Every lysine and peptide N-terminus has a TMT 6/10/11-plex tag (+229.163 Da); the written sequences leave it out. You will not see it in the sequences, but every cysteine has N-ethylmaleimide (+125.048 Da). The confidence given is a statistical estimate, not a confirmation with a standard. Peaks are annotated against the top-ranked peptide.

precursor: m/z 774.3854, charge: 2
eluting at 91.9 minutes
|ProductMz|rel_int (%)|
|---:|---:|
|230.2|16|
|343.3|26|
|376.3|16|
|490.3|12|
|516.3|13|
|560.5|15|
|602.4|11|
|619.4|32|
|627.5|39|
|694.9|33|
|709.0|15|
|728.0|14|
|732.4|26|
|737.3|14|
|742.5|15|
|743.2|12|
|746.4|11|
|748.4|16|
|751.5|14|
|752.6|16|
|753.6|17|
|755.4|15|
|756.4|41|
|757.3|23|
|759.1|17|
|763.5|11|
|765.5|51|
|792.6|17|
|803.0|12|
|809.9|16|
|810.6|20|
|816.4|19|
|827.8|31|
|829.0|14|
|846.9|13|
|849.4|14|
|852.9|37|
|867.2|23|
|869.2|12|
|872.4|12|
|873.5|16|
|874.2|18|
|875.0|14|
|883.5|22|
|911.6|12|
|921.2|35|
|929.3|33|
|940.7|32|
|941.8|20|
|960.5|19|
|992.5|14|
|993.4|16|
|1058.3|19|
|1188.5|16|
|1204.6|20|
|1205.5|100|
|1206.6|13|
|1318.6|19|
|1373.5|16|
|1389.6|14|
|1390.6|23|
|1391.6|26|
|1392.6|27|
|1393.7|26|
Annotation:
- 816.4: y5
- 929.3: y6
- 1058.3: y7
- 1205.5: y8
- 343.3: b1
- 490.3: b2
- 619.4: b3
- 732.4: b4
- 960.5: b5
- 1188.5: b6
- 1373.5: b8
- 765.5: parent-H2O^2
- 1206.6: y8 M+1
Best candidate: LFELCCANR
Confidence: 99%
Modifications: only the fixed ones
Calculated mass: 1546.7475 Da
Matched intensity: 28%
Bonds covered: 7 of 8
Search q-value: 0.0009
Source protein: AarF domain-containing protein kinase 1 (Adck1, Q9D0L4)
Precursor neutral mass: 1546.756 Da
Order taken from the database: A7-N8

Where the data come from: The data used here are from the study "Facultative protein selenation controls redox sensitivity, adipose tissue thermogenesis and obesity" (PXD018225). Sample source (organism): Mus musculus. The peptides result from digestion with trypsin. Setup: LTQ Orbitrap Velos, CID. Fragment masses are of low resolution, good to about 0.5 m/z.